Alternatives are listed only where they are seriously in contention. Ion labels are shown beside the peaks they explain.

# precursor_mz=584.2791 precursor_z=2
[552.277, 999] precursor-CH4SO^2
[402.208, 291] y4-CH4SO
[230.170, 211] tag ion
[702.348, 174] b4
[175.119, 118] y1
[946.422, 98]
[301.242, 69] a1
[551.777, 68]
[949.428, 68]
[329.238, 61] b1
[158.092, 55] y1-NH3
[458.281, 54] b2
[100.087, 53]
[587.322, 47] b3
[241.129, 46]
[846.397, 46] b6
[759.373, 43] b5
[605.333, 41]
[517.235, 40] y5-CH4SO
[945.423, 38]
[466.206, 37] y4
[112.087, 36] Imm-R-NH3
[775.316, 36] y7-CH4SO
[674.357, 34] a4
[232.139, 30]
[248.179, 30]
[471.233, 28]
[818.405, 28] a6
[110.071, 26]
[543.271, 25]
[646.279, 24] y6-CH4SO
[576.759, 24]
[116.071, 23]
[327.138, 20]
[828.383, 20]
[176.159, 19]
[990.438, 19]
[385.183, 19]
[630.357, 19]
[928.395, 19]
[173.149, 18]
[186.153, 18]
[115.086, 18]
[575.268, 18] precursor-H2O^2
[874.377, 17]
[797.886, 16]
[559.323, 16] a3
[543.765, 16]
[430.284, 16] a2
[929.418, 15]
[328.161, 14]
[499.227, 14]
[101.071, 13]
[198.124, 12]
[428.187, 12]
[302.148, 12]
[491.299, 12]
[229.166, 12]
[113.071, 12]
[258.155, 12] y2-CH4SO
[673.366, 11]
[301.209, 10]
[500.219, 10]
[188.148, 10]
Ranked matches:
1. [TMT6plex]-VEEDGSM[Oxidation]R - 0.99
Modified residues: a TMT 6/10/11-plex tag on the N-terminus and oxidation on M7 | Formula: C43[13C]4H79N12[15N]O19S | Monoisotopic mass: 1166.5440 Da | Precursor mass error: -0.3 ppm | Share of listed intensity explained: 71% | Cleavages seen: 7 of 7 | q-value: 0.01 | Source protein: Lipocalin/cytosolic fatty-acid binding domain-containing protein (LOC100053653, A0A5F5PJ61) | Position in protein: 50-57 | Organism: Equus caballus | Stretches of unproven order: none

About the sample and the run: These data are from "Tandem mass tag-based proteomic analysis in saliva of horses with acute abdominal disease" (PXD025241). The sample derives from Equus caballus. Sample conditions: material: saliva; mixed conditions: acute abdominal disease and healthy horses with pooled internal standard. Protease: trypsin. Run on Q Exactive Plus.